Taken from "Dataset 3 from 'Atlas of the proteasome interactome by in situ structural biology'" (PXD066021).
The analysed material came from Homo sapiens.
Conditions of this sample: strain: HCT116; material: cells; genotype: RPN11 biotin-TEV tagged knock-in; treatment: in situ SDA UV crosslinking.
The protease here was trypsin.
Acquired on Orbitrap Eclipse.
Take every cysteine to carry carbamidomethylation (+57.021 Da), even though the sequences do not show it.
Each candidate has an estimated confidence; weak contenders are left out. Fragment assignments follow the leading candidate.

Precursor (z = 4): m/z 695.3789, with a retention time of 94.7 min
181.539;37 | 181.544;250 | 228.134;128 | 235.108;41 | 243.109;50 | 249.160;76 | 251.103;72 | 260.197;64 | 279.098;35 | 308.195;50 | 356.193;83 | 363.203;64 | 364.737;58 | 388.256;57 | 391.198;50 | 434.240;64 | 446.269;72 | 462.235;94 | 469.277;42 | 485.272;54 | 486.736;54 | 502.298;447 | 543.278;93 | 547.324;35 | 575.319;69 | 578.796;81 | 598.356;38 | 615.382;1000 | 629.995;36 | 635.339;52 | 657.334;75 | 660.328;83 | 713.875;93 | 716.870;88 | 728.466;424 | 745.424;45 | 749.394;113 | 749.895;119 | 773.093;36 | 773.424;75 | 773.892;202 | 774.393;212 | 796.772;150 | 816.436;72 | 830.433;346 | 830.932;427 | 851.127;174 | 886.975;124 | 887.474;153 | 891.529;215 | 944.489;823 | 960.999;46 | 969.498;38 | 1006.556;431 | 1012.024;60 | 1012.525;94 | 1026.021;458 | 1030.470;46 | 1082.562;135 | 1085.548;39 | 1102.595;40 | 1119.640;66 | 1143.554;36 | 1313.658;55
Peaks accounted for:
260.20	y(2) +LK
388.26	y(3) +Q
502.30	y(4) +N
615.38	y(5) +L
308.20	y(5)^2
728.47	y(6) +L
364.74	y(6)^2
891.53	y(7) +Y
446.27	y(7)^2
1006.56	y(8) +D
1119.64	y(9) +I
961.00	y(17)^2
1102.60	y(20)^2 +GLI
773.09	y(21)^3 +L
796.77	y(22)^3 +A
851.13	y(23)^3 +Y
228.13	b(3) +GGL
391.20	b(4) +Y
462.24	b(5) +A
575.32	b(6) +L
745.42	b(8) +GL
773.89	b(16)^2
830.43	b(17)^2 +I
886.98	b(18)^2 +I
944.49	b(19)^2 +D
630.00	b(19)^3
1026.02	b(20)^2 +Y
1082.56	b(21)^2 +L
485.27	y(4)-NH3
598.36	y(5)-NH3
363.20	a(4)
434.24	a(5)
547.32	a(6)
235.11	int YA
243.11	int NQ
251.10	int DY-CO
279.10	int DY
356.19	int LNQ
469.28	int LLNQ
773.42	y(21)^3 M+1
774.39	b(16)^2 M+1
830.93	b(17)^2 M+1
887.47	b(18)^2 M+1
Suggested sequence: GGLYALGLIHANHGGDIIDYLLNQLK (99%)
Theoretical neutral mass: 2777.4864 Da
Precursor error: +0.0 ppm
Bond coverage: 15 of 25
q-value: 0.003
Source protein: 26S proteasome non-ATPase regulatory subunit 1 (PSMD1, Q99460)
Location: 441-466
Specificity: one end was not made by the enzyme